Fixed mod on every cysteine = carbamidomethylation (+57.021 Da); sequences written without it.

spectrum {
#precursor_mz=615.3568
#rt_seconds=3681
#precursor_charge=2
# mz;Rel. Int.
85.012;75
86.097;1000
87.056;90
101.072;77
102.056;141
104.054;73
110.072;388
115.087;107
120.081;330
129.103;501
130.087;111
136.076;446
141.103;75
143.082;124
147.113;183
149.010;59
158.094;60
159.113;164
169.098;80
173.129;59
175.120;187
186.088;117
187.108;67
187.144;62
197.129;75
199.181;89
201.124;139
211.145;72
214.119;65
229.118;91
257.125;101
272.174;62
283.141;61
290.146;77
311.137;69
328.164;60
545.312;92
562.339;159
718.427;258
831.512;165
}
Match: none found
Neutral mass: 1228.699 Da

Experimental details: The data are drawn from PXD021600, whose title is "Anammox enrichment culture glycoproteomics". Species listed for the study: Candidatus Kuenenia stuttgartensis and Candidatus Brocadia sapporoensis. The sample: material: enrichment culture biomass. enzyme=trypsin. The peptide ions were fragmented by HCD; the mass spectrometer was Q Exactive.